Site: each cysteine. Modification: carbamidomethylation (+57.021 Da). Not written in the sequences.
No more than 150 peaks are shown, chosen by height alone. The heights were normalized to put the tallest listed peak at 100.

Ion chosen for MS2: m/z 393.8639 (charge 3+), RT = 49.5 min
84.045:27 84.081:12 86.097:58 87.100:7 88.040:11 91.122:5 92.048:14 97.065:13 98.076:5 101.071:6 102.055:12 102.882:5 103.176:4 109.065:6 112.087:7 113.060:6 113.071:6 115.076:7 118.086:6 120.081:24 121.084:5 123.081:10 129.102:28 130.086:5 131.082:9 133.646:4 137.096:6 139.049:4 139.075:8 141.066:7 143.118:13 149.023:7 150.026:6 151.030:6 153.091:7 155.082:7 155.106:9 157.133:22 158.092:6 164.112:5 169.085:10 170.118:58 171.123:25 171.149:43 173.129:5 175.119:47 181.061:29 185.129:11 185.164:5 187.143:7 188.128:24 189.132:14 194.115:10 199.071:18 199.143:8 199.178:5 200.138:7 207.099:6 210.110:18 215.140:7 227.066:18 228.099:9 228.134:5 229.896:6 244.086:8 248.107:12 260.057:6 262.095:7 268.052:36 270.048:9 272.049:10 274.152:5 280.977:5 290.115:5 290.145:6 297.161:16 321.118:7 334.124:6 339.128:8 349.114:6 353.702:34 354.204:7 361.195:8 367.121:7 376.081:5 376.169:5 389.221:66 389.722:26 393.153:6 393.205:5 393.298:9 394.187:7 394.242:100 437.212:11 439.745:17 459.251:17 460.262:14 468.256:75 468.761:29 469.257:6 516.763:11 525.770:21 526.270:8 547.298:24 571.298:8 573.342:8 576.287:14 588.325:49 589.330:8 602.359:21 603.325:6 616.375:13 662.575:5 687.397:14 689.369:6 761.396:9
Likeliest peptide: EDGTAIRFDR (confidence 99%)
Elemental formula: C49H78N16O18; Calculated mass: 1178.5680 Da; Precursor mass error: +1.6 ppm; Share of listed intensity explained: 36%; Bond coverage: 9 of 9; Measured neutral mass: 1178.570 Da; Residues the ladder does not order: none
Peak assignments:
- 84.045: imm(E-18)
- 86.097: imm(L/I)
- 87.100: imm(L/I) 13C
- 88.040: imm(D)
- 102.055: a1
- 112.087: imm(R-17)
- 120.081: imm(F)
- 121.084: imm(F) 13C
- 158.092: y1-17
- 175.119: y1
- 227.066: b2-18
- 290.145: y2
- 297.161: y4^2
- 353.702: y5^2
- 354.204: y5^2 13C
- 389.221: y6^2
- 389.722: y6^2 13C
- 437.212: y3
- 439.745: y7^2
- 459.251: y8-18^2
- 468.256: y8^2
- 468.761: y8^2 13C
- 516.763: y9-18^2
- 525.770: y9^2
- 526.270: y9^2 13C
- 576.287: y4-17
- 689.369: y5-17

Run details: Metaproteomics of free-living bacterioplankton (0.2–3 µm) during a North Sea spring phytoplankton bloom, sampled at 7 am and 9 pm on three consecutive days to resolve semi-diurnal changes, plus single morning samples six days before and four days after to capture longer-term changes. Each filter was analysed in replicate by gel fractionation LC-MS/MS. The sample: organism: bacterioplankton community (unclassified bacteria); material: seawater, 0.2-3 µm filter fraction (free-living bacteria); setting: coastal North Sea, 1 m depth, spring phytoplankton bloom; time: sampling day 7; time of day: 9 pm (late); fraction: gel slice 20. The peptides result from digestion with trypsin. How were the spectra acquired? On Q Exactive, using HCD.